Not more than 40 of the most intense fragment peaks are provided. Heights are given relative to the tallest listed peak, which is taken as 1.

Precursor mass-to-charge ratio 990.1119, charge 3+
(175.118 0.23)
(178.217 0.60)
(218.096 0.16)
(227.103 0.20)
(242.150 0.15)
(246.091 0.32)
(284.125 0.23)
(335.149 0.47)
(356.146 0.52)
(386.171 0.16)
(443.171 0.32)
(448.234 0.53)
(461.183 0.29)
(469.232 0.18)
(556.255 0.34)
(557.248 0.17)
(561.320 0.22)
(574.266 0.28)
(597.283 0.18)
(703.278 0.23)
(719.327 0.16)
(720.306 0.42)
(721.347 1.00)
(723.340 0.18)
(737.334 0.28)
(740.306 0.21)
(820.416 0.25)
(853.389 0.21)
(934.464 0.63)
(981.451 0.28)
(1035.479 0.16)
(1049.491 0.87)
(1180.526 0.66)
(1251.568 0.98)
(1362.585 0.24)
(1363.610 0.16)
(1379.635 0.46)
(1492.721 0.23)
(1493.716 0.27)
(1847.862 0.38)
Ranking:
* NMNTLYPDATPEELQAMDNVC[Carbamidomethyl]IIC[Carbamidomethyl]R | 99%
Calculated mass: 2967.3235 Da
Error: -3.2 ppm
Intensity explained: 83%
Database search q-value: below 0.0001
Protein's organism: Homo sapiens
Stretches of unproven order: N1-M2, N3-T4, P7-T10, P11-E13
Ions assigned: 175.118 (y1), 218.096 (a2), 227.103 (internal PE), 242.150 (internal LQ), 246.091 (b2), 284.125 (internal PDA), 335.149 (y2), 356.146 (internal PEE), 443.171 (b4-H2O), 448.234 (y3), 461.183 (b4), 469.232 (internal PEEL), 556.255 (b5-H2O), 557.248 (b5-NH3), 561.320 (y4), 574.266 (b5), 719.327 (b6-H2O), 720.306 (b6-NH3), 721.347 (y5), 737.334 (b6), 820.416 (y6), 934.464 (y7), 1049.491 (y8), 1180.526 (y9), 1251.568 (y10), 1362.585 (y11-NH3), 1379.635 (y11), 1492.721 (y12), 1493.716 (y12+i), 1847.862 (y15)

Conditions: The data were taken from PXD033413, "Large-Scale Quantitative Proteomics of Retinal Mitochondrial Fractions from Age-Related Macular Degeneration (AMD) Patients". Material from Homo sapiens was analysed. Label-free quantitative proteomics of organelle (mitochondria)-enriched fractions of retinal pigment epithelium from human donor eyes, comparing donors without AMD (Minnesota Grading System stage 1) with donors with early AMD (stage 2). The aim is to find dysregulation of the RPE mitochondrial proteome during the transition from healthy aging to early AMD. The digest was prepared with trypsin. Source instrument: Orbitrap Fusion Lumos.